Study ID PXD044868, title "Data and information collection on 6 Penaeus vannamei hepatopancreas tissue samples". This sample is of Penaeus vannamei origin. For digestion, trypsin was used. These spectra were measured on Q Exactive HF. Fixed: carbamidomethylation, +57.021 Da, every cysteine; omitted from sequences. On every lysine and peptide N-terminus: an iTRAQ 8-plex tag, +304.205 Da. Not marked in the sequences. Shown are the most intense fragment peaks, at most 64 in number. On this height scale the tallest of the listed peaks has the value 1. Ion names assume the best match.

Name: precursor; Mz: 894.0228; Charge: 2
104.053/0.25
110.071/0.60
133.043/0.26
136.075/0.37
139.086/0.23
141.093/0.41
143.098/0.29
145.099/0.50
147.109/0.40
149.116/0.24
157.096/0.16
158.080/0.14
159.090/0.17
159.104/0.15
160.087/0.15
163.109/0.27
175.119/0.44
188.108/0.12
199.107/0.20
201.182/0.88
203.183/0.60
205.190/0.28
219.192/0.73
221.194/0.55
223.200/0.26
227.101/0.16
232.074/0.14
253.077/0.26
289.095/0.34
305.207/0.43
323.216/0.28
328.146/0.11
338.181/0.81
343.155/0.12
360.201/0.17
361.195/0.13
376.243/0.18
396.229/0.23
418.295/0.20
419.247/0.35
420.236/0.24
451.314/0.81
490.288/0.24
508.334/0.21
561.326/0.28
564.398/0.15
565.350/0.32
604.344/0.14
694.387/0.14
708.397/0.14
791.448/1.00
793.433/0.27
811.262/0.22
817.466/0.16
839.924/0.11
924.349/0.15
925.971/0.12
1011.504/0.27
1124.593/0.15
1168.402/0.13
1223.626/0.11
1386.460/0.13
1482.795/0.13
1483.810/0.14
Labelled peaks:
mz,ion
451.314,y1
564.398,y2
419.247,b1
490.288,b2
561.326,b3
708.397,b4
1011.504,b7
1124.593,b8
1223.626,b9
791.448,b5-H2O
Best candidate: NAAFTSDIVLK [almost certain]
Modifications: only the fixed ones; Formula: C67[13C]14H135N19[15N]2O23; Theoretical neutral mass: 1786.0450 Da; Mass error: -7.8 ppm; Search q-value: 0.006; Order taken from the database: T5-D7